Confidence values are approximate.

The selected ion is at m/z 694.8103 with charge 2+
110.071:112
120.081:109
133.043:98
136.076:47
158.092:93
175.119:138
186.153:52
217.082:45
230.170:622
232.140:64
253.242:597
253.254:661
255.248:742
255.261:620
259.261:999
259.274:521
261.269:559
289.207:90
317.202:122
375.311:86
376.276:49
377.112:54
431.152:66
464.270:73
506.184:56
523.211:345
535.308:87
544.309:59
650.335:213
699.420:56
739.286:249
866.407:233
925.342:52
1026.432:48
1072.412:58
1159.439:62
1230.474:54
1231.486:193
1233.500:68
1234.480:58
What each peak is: 175.12 y1 +R, 232.14 y2 +G, 523.21 y4 +C[Carbamidomethyl]M, 739.29 y6 +TD, 925.34 y8 +AD, 1072.41 y9 +F, 317.20 b1 +[TMT6plex]-S, 464.27 b2 +F, 535.31 b3 +A, 650.34 b4 +D, 866.41 b6 +TD, 1026.43 b7 +C[Carbamidomethyl], 158.09 y1-NH3, 506.18 y4-NH3, 289.21 a1, 377.11 int. TDC[Carbamidomethyl], 120.08 F immonium, 133.04 C(cam) immonium, 230.17 whole tag
Matches:
1) [TMT6plex]-SFADTDC[Carbamidomethyl]MGR - 99%
Modifications: a TMT 6/10/11-plex tag on the N-terminus and carbamidomethylation on C7 | Molecular formula: C53[13C]4H90N15[15N]O20S2 | Precursor error: -0.2 ppm | Share of listed intensity explained: 33% | Bond coverage: 8 of 9 | Source protein: Alpha-methylacyl-CoA racemase (MGAL_10B032004, A0A8B6HEJ4) | Protein's organism: Mytilus galloprovincialis | Precursor neutral mass: 1387.606 Da

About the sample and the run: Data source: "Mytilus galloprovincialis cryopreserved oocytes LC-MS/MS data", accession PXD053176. The sample analysed here came from Mytilus galloprovincialis. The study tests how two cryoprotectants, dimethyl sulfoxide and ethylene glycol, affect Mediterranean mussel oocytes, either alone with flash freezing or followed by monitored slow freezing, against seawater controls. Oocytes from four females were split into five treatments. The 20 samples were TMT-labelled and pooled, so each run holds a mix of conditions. The sample: material: oocytes; multiplexed conditions: seawater control, DMSO 1.5 M, ethylene glycol 1.5 M, each cryoprotectant with flash freezing or monitored slow freezing; fraction: 3. The proteins were cleaved with trypsin. The instrument in this experiment was LTQ Orbitrap Elite.